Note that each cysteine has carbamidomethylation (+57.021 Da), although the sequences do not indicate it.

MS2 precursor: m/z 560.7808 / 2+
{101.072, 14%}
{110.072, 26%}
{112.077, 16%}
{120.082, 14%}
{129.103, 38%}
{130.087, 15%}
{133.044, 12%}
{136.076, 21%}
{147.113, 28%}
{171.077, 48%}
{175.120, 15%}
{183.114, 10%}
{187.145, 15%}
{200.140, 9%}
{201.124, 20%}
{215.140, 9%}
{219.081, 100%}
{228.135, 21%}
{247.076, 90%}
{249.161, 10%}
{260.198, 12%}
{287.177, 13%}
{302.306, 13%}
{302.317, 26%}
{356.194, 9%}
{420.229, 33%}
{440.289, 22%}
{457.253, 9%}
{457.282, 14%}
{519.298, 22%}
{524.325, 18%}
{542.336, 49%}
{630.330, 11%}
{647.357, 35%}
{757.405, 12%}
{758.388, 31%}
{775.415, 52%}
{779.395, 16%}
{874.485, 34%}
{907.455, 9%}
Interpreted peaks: y1 (147.11), y2 (260.20), y3 (420.23), y4 (519.30), y5 (647.36), y6 (775.42), y7 (874.49), b2 (247.08), y1-H2O (129.10), y1-NH3 (130.09), y5-NH3 (630.33), y6-NH3 (758.39), a2 (219.08), int. VQ-CO (200.14), int. VQ (228.14), int. VQQ (356.19), Imm-Q (101.07), Imm-C(cam) (133.04)
Candidates:
#1 DMVQQVCIK - very strong, 99%
Mods: only the fixed ones; Elemental formula: C46H81N13O15S2; Calculated mass: 1119.5417 Da; Intensity explained: 59%; Bonds covered: 7 of 8; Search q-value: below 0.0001; Protein: Nonsense-mediated mRNA decay factor (F1MLM3); Position in protein: 48-56; Neutral mass: 1119.547 Da

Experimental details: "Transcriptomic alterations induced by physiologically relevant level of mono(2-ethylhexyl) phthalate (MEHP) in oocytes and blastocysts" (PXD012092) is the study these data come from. Sample from Bos taurus. Conditions of this sample: material: in vitro matured oocytes (pool of 200). Proteins were cut into peptides with trypsin. Acquisition instrument: Q Exactive.